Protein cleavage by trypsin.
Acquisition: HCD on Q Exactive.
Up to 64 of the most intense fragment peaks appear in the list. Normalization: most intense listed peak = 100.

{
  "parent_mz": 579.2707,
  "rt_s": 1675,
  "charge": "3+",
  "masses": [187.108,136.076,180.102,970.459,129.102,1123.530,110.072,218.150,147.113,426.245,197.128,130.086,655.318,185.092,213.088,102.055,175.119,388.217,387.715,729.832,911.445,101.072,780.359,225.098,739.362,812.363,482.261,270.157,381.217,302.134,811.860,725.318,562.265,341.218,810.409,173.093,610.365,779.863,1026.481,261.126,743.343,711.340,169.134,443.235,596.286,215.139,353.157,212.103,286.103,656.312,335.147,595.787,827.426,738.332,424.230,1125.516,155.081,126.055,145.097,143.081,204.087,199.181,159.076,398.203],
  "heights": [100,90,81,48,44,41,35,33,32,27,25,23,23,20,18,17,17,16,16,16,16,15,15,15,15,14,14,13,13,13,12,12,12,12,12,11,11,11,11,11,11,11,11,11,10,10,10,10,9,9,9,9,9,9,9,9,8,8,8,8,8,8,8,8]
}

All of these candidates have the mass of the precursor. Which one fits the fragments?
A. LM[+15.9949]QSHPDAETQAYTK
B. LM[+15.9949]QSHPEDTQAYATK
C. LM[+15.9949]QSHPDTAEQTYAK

The peptide is LM[+15.9949]QSHPDTAEQTYAK (C). Per candidate, the matched b and y ions number 9 for A, 8 for B and 13 for C.

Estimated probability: 99%
Fragment ions: imm(Y) = 136.076, y1-H2O = 129.102, y10 = 1123.530, imm(H) = 110.072, y2 = 218.150, y1 = 147.113, b2-CH4SO = 197.128, y1-NH3 = 130.086, imm(E) = 102.055, y13-NH3^2 = 729.832, y8 = 911.445, imm(Q) = 101.072, y14-CH4SO^2+i = 780.359, y6 = 739.362, y14^2+i = 812.363, y4 = 482.261, y3 = 381.217, int(TAE) = 302.134, y14^2 = 811.860, y10^2 = 562.265, y7 = 810.409, y14-CH4SO^2 = 779.863, y9 = 1026.481, b2 = 261.126, int(QSH) = 353.157, int(QSH-H2O) = 335.147, y13^2 = 738.332